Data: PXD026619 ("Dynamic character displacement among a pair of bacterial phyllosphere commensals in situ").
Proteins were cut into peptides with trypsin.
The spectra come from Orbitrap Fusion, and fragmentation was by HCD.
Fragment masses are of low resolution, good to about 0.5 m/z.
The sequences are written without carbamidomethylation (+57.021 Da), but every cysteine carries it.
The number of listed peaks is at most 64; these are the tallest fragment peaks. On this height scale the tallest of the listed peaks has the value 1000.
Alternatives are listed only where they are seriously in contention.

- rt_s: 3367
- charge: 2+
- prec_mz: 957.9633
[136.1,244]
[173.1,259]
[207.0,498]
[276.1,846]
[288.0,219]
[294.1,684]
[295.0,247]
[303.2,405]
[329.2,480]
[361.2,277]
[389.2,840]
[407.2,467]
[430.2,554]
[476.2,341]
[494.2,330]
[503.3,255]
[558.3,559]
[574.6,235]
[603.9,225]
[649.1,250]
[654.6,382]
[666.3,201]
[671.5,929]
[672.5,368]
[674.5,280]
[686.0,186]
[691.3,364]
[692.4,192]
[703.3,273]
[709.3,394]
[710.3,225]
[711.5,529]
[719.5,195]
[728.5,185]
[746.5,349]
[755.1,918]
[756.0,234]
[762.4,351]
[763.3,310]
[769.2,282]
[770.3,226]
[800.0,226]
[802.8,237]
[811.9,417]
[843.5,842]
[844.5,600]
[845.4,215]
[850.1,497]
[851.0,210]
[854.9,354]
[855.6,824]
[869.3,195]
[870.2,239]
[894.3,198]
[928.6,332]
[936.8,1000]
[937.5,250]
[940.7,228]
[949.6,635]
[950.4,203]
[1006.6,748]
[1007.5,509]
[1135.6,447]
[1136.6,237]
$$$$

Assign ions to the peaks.
y(3) (329.2), y(4) (430.2), y(5) (558.3), y(6) (671.5), y(8) (843.5), y(9) (1006.6), y(10) (1135.6), y(11)++ (603.9), y(12)++ (654.6), y(13)++ (711.5), y(14)++ (755.1), y(15)++ (811.9), y(16)++ (854.9), b(1) (207.0), b(2) (294.1), b(3) (407.2), b(4) (494.2), b(6) (709.3), b(2)-H2O (276.1), b(3)-H2O (389.2), b(4)-H2O (476.2), b(6)-H2O (691.3), b(7)-H2O (762.4), immonium Y (136.1), y(6) isotope (672.5), b(6)-H2O isotope (692.4), b(6) isotope (710.3), y(9) isotope (1007.5), y(10) isotope (1136.6)

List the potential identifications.
[+43.0058]-YSISNTAEYGDIKTGPR
Match confidence: 90%

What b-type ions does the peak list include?
b1, b2, b3, b4 and b6.